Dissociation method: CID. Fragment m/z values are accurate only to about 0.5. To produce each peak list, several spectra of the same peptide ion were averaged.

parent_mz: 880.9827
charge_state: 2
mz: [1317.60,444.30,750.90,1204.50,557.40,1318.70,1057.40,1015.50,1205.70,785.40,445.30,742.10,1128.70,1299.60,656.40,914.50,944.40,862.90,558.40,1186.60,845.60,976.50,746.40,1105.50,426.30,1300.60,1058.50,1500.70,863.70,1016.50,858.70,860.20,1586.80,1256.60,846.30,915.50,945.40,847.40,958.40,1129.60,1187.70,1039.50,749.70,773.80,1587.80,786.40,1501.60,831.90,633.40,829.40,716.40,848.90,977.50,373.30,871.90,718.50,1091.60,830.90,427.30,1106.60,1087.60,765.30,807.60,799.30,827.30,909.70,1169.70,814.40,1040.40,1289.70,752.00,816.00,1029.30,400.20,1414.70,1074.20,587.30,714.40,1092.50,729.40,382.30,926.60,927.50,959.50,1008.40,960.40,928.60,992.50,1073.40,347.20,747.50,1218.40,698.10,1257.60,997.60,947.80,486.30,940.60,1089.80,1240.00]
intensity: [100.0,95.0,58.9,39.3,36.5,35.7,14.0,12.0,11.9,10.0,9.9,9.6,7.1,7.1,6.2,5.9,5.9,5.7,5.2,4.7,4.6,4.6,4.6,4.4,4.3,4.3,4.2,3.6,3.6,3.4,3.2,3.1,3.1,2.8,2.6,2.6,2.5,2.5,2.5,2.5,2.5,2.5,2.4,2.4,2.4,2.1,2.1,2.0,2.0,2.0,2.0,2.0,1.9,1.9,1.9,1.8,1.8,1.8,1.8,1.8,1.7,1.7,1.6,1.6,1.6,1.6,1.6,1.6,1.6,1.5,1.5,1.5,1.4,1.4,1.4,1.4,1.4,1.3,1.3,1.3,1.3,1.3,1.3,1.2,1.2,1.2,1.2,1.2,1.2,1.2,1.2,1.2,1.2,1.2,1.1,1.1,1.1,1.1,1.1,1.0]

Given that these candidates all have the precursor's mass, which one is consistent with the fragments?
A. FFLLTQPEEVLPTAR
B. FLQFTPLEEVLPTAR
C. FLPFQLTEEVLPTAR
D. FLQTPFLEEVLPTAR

FLPFQLTEEVLPTAR, labeled C. Totals of matched b and y ions: 15 for A, 16 for B, 21 for C and 17 for D.

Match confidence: 99%
Labelled peaks: 426.30 y4-H2O, 444.30 y4, 445.30 y4 13C, 557.40 y5, 558.40 y5 13C, 633.40 b5, 656.40 y6, 742.10 y13-H2O++, 746.40 b6, 747.50 b6 13C, 750.90 y13++, 785.40 y7, 786.40 y7 13C, 829.40 b7-H2O, 914.50 y8, 915.50 y8 13C, 958.40 b8-H2O, 976.50 b8, 977.50 b8 13C, 1015.50 y9, 1016.50 y9 13C, 1105.50 b9, 1106.60 b9 13C, 1128.70 y10, 1129.60 y10 13C, 1186.60 b10-H2O, 1204.50 b10, 1205.70 b10 13C, 1256.60 y11, 1257.60 y11 13C, 1299.60 b11-H2O, 1317.60 b11, 1318.70 b11 13C, 1500.70 y13, 1501.60 y13 13C, 1586.80 b14, 1587.80 b14 13C